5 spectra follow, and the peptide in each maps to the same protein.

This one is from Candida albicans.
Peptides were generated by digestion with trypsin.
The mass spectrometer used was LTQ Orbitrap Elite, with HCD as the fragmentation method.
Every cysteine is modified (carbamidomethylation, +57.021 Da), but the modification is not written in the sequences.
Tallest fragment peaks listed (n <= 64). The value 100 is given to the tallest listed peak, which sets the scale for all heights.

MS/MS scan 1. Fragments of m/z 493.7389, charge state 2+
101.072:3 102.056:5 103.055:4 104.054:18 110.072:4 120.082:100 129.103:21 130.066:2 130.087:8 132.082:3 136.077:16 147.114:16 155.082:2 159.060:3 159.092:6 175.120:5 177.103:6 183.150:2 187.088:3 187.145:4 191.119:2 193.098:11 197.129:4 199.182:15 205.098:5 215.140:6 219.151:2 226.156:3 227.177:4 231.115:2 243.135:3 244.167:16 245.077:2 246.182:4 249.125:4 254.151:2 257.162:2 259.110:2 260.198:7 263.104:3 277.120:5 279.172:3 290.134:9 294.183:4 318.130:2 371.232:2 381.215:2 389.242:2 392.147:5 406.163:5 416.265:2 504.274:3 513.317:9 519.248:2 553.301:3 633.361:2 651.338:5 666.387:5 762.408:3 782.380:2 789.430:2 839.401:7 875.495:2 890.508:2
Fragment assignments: 147.11 is y1, 260.20 is y2, 389.24 is y3, 504.27 is y4, 651.34 is y5, 782.38 is y6, 839.40 is y7, 205.10 is b2, 129.10 is y1-H2O, 130.09 is y1-NH3, 371.23 is y3-H2O, 187.09 is b2-H2O, 318.13 is b3-H2O, 177.10 is a2, 215.14 is internal EI-CO, 243.14 is internal EI, 245.08 is internal DE, 263.10 is internal FD, 392.15 is internal FDE, 102.06 is imm(E), 104.05 is imm(M), 120.08 is imm(F)
Ranked matches:
- FGMFDEIK, probability 99%

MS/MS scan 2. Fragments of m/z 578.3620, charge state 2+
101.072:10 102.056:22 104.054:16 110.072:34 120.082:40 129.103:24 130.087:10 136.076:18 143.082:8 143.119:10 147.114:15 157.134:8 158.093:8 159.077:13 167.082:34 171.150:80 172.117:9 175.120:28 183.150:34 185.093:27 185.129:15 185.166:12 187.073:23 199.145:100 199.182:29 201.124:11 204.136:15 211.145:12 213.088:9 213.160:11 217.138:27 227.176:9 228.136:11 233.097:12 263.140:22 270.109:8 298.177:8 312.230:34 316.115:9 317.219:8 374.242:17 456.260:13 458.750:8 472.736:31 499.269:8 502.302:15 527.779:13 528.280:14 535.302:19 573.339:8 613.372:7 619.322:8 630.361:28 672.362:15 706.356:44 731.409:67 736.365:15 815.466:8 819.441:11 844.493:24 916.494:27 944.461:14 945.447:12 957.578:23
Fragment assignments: 147.11 is y1, 204.14 is y2, 317.22 is y3, 374.24 is y4, 502.30 is y6, 573.34 is y7, 630.36 is y8, 731.41 is y9, 844.49 is y10, 957.58 is y11, 199.15 is b2, 312.23 is b3, 129.10 is y1-H2O, 130.09 is y1-NH3, 171.15 is a2, 228.14 is internal GLG
Ranked matches:
- VVLITGAGAGLGK, probability 99%

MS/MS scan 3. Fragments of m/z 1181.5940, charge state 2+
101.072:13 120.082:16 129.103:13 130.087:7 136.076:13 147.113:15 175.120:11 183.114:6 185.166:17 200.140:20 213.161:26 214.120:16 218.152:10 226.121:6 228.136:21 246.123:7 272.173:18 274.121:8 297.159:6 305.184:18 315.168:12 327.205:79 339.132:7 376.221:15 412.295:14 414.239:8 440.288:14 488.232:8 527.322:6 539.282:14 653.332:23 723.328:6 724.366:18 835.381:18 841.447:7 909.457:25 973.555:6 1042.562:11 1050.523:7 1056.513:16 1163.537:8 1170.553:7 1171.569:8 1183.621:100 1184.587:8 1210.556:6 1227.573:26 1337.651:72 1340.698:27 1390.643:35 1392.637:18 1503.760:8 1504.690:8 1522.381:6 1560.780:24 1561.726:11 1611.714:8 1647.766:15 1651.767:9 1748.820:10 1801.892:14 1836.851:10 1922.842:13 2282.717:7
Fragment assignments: 147.11 is y1, 218.15 is y2, 305.18 is y3, 376.22 is y4, 539.28 is y5, 653.33 is y6, 724.37 is y7, 909.46 is y9, 1056.51 is y10, 1170.55 is y11, 1227.57 is y12, 1390.64 is y13, 1647.77 is y16, 1748.82 is y17, 213.16 is b2, 327.21 is b3, 440.29 is b4, 527.32 is b5, 129.10 is y1-H2O, 130.09 is y1-NH3, 200.14 is y2-H2O, 835.38 is y8-NH3, 1210.56 is y12-NH3, 841.45 is b9-H2O, 185.17 is a2, 412.30 is a4, 214.12 is internal VN, 228.14 is internal NI, 297.16 is internal NIS-H2O, 315.17 is internal NIS, 414.24 is internal VNIS, 101.07 is imm(Q), 120.08 is imm(F), 136.08 is imm(Y)
Ranked matches:
- IVNISSTSGIYGNFGQANYASAK, probability 99%

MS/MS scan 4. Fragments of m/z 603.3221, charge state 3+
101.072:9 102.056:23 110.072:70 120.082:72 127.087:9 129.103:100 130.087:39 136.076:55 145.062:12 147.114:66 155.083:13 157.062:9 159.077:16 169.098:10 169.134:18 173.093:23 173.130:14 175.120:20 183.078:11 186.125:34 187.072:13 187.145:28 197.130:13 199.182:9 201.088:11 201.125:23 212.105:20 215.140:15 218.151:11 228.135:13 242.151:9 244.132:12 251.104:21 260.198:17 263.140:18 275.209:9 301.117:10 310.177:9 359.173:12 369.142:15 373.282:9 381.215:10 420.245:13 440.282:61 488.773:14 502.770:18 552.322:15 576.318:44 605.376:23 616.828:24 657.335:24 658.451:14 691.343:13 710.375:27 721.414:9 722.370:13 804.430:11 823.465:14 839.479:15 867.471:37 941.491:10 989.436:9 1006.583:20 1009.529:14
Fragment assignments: 147.11 is y1, 218.15 is y2, 576.32 is y5, 691.34 is y6, 804.43 is y7, 941.49 is y8, 215.14 is b2, 657.34 is b6, 867.47 is b8, 502.77 is b9^2+, 616.83 is b11^2+, 722.37 is b13^2+, 129.10 is y1-H2O, 130.09 is y1-NH3, 201.13 is y2-NH3, 197.13 is b2-H2O, 187.15 is a2, 839.48 is a8, 159.08 is internal TG, 212.11 is internal NP, 359.17 is internal PNF, 110.07 is imm(H), 120.08 is imm(F)
Ranked matches:
- LTGDRNPLHIDPNFAK, probability 99%

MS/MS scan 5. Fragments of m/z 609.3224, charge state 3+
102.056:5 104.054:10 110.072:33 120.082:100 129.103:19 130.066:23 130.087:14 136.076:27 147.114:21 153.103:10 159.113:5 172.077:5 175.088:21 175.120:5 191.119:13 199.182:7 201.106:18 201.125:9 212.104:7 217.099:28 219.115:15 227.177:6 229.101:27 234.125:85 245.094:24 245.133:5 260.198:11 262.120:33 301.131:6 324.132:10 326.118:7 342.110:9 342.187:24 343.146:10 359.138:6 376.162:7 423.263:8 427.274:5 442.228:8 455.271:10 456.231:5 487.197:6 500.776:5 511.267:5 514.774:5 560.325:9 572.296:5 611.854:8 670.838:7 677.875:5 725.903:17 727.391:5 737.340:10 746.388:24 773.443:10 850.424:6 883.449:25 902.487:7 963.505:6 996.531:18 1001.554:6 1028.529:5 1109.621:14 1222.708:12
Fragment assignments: 147.11 is y1, 260.20 is y2, 423.26 is y3, 560.33 is y4, 746.39 is y6, 883.45 is y7, 442.23 is y7^2+, 996.53 is y8, 1109.62 is y9, 1222.71 is y10, 611.85 is y10^2+, 725.90 is y12^2+, 262.12 is b2, 376.16 is b3, 129.10 is y1-H2O, 130.09 is y1-NH3, 245.09 is b2-NH3, 359.14 is b3-NH3, 234.13 is a2, 199.18 is internal LL-CO, 201.11 is internal PM-CO, 212.10 is internal NP, 227.18 is internal LL, 229.10 is internal PM, 245.13 is internal ML, 301.13 is internal HY, 324.13 is internal HGE, 342.19 is internal PML, 343.15 is internal NPM, 455.27 is internal PMLL, 456.23 is internal NPML, 487.20 is internal GEHY, 102.06 is imm(E), 104.05 is imm(M), 110.07 is imm(H), 120.08 is imm(F), 136.08 is imm(Y)
Ranked matches:
- NFNPMLLLHGEHYLK, probability 99%

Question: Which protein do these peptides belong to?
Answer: Peroxisomal hydratase-dehydrogenase-epimerase (FOX2, A0A1D8PJ13).

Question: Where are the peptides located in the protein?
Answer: VVLITGAGAGLGK (324-336), IVNISSTSGIYGNFGQANYASAK (449-471), NFNPMLLLHGEHYLK (691-705), LTGDRNPLHIDPNFAK (805-820), FGMFDEIK (846-853).

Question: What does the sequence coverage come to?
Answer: Residues covered: 75; residues in the protein: 906; coverage: 8%.